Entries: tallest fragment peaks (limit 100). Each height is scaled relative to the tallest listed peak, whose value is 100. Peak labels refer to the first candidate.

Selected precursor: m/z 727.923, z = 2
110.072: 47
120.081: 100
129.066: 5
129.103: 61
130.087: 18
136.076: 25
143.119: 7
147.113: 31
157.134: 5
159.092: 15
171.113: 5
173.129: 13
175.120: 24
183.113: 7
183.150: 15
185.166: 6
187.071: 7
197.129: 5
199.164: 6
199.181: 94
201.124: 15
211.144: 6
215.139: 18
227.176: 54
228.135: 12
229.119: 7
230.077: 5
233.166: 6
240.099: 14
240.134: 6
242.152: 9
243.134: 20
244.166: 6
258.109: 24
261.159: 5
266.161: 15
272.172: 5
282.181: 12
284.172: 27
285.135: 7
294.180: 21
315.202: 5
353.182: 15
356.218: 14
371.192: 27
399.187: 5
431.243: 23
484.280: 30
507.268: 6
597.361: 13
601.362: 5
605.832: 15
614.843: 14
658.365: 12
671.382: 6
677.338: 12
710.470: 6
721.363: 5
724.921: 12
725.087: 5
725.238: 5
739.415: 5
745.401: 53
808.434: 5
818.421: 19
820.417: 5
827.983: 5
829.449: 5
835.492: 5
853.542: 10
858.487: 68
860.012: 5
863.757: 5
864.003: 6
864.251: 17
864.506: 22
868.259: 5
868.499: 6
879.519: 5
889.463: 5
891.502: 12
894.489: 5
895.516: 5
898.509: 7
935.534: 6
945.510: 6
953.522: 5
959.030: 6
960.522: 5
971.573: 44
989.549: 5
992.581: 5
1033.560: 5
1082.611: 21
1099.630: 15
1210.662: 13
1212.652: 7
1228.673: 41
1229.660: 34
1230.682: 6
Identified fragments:
  147.113 y1 +K
  284.172 y2 +H
  431.243 y3 +F
  658.365 y5 +NI
  745.401 y6 +S
  858.487 y7 +L
  971.573 y8 +L
  1099.630 y9 +Q
  1228.673 y10 +E
  614.843 y10++
  671.382 y11++ +I
  227.176 b2 +II
  356.218 b3 +E
  484.280 b4 +Q
  597.361 b5 +L
  129.103 y1-H2O
  130.087 y1-NH3
  266.161 y2-H2O
  1082.611 y9-NH3
  1210.662 y10-H2O
  605.832 y10-H2O++
  894.489 b8-NH3
  199.181 a2
  173.129 internal LS-CO
  183.113 internal LS-H2O
  201.124 internal LS
  215.139 internal IE-CO
  228.135 internal NI
  233.166 internal IF-CO
  240.099 internal EQ-H2O
  242.152 internal QL
  243.134 internal IE
  258.109 internal EQ
  261.159 internal IF
  285.135 internal FH
  353.182 internal IEQ-H2O
  371.192 internal IEQ
  110.072 immonium H
  120.081 immonium F
Best hit: IIEQLLSNIFHK [firm, 99%]
Matched intensity: 67%
Cleavages seen: 10 of 11
Source protein: Serine/threonine-protein phosphatase 6 regulatory subunit 3 (PPP6R3, Q5H9R7)
Order not shown by the fragments: N8-I9

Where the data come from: Origin (species): Homo sapiens. How were the ions fragmented? By HCD.